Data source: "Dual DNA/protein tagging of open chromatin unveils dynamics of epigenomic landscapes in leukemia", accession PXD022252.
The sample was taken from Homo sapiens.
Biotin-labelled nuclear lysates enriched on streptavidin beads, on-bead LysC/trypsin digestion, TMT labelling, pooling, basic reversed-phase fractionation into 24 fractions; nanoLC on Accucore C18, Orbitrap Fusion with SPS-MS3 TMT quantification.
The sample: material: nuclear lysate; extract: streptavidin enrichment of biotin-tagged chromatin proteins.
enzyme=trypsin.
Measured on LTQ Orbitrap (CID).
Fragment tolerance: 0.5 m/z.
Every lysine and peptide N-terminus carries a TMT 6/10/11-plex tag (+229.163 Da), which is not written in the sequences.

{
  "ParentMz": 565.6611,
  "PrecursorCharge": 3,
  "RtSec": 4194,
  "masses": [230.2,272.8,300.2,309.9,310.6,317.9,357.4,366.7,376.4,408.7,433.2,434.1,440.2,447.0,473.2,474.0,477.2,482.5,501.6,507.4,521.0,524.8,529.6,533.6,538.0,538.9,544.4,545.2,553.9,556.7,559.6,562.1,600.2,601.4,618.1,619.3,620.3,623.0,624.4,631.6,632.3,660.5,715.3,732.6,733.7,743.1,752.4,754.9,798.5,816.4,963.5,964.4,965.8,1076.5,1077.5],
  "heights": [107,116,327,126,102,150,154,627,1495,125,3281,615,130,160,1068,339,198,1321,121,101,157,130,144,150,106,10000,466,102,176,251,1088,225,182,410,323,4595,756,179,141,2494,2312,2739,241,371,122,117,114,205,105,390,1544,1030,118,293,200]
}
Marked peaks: y(1) +K (376.4) | y(2) +G (433.2) | y(4) +GE (619.3) | y(5) +I (732.6) | y(5)^2 (366.7) | b(6) (816.4) | b(7) +F (963.5) | b(7)^2 (482.5) | b(8) +I (1076.5) | b(8)^2 (538.9) | b(10)^2 +GE (631.6) | b(11)^2 +G (660.5) | y(3)-H2O (544.4) | y(4)-H2O (601.4) | b(7)-H2O^2 (473.2) | precursor-H2O^3 (559.6) | y(2)+i (434.1) | y(3)-H2O+i (545.2) | y(4)+i (620.3) | y(5)+i (733.7) | b(7)+i (964.4) | b(8)+i (1077.5)
Rank 1: SGLLDTFIGEGK [0.99]
Modified residues: only the fixed ones
Formula: C71[13C]8H129N15[15N]2O23
Calculated mass: 1693.9656 Da
Precursor mass error: -2.5 ppm
Matched intensity: 82%
Bond coverage: 5 of 11
Source protein: UTP--glucose-1-phosphate uridylyltransferase (UGP2, Q16851)
Peptide ends: one end was not made by the enzyme